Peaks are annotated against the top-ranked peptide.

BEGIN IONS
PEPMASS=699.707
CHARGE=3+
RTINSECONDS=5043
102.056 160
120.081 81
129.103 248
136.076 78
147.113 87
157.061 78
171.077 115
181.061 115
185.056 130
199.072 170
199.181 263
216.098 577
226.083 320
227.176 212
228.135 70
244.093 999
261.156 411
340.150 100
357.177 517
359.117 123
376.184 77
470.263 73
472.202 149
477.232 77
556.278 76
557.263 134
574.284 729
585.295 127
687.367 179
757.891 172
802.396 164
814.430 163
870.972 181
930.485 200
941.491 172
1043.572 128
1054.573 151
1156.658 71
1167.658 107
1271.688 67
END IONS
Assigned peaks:
- y1 +K, 147.113
- y2 +N, 261.156
- y3 +D, 376.184
- y4 +T, 477.232
- y5 +P, 574.284
- y6 +I, 687.367
- y7 +D, 802.396
- y8 +K, 930.485
- y9 +L, 1043.572
- y10 +L, 1156.658
- y11 +D, 1271.688
- y13++ +NE, 757.891
- y14++ +I, 814.430
- y15++ +L, 870.972
- b2 +NE, 244.093
- b3 +I, 357.177
- b4 +L, 470.263
- y1-H2O, 129.103
- y5-H2O, 556.278
- y5-NH3, 557.263
- b2-H2O, 226.083
- b3-NH3, 340.150
- a2, 216.098
- int(IL-CO), 199.181
- int(IL), 227.176
- int(IN), 228.135
- int(NED), 359.117
- int(INED), 472.202
- E immonium, 102.056
Proposed sequence: NEILINEDLLKDIPTDNK (confidence 0.99)
Calculated monoisotopic mass: 2096.1001 Da
Explained intensity: 84%
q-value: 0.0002
From protein: 5-aminoimidazole-4-carboxamide ribonucleotide transformylase (CD630_08410, Q18A34)
Residues: 190-207
Species: Clostridioides difficile
Precursor neutral mass: 2096.099 Da

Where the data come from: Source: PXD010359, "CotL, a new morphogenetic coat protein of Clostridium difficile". Source organism: Clostridioides difficile 630. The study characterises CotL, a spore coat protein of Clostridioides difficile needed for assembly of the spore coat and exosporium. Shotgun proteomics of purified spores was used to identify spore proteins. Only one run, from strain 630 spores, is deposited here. Experimental condition: strain: 630; material: spores; extract: total spore proteins, urea 8 M. Digested with trypsin. Acquired on Q Exactive HF with HCD.